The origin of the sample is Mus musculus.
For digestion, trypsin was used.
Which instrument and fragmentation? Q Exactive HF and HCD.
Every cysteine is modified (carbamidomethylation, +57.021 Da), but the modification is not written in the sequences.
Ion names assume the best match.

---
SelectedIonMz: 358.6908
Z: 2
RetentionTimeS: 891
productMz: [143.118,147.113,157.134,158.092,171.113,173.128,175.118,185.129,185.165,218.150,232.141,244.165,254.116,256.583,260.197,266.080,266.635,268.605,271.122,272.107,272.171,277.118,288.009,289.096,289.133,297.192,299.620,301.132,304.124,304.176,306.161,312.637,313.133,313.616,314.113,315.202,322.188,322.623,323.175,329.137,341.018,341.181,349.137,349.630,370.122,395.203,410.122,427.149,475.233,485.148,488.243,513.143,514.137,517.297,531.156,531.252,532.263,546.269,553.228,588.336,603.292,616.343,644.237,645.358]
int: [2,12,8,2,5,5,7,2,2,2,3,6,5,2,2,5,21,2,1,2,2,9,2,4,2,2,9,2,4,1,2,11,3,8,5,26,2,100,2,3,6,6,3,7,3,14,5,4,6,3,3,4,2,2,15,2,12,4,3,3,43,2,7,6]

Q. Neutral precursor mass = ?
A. 715.367 Da = 2 × (m/z − 1.00728).

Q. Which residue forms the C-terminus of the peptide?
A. K, lysine.

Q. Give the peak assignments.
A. y1 at 147.113, y2 at 218.150, y3 at 315.202, y4 at 475.233, y5 at 546.269, y6 at 603.292, b2 at 171.113, y3-H2O at 297.192, a2 at 143.118, internal GAC at 289.096

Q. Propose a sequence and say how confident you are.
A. IGACPAK (prob. 0.99)

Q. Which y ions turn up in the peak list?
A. y1, y2, y3, y4, y5 and y6.

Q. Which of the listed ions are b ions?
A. b2.

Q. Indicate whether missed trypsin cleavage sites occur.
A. None present.